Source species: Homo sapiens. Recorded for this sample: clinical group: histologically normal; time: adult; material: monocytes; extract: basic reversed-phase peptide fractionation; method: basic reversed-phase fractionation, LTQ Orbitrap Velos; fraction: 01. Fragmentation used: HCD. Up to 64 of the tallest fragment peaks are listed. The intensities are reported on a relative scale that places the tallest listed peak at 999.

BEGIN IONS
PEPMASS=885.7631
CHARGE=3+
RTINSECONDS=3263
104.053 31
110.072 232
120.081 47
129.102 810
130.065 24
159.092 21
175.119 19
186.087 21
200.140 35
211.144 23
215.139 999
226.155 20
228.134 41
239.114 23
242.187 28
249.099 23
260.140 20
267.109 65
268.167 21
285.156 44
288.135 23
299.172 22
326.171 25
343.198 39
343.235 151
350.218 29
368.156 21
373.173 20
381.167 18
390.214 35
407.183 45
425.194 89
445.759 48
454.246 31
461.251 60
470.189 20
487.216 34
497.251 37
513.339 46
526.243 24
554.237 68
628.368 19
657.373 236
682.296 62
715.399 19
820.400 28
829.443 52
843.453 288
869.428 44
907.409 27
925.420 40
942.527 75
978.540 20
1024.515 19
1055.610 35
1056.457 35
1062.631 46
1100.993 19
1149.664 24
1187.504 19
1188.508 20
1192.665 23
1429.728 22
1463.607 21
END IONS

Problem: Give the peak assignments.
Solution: 215.139 y2+; 343.235 y3+; 513.339 y5+; 628.368 y6+; 715.399 y7+; 829.443 y8+; 942.527 y9+; 1055.610 y10+; 1192.665 y11+; 288.135 b2+; 425.194 b3+; 554.237 b4+; 682.296 b5+; 925.420 b8+; 1056.457 b9+; 1187.504 b10+; 1463.607 b12+; 407.183 b3-H2O+; 907.409 b8-H2O+; 260.140 a2+; 526.243 a4+; 186.087 int. QG; 200.140 int. IN-CO; 226.155 int. KP; 228.134 int. IN; 239.114 int. TH; 242.187 int. IK; 249.099 int. HE-H2O; 267.109 int. HE; 368.156 int. THE; 373.173 int. SN(deam)GI; 104.053 imm(M); 110.072 imm(H); 120.081 imm(F); 159.092 imm(W); 1188.508 b10+ iso1

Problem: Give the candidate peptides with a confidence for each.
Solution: WTHEQGSVMMFEHLINSN(deam)GIKPV (confidence 99%)

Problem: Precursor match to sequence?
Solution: The computed m/z is 885.7613; the error is therefore +2.0 ppm.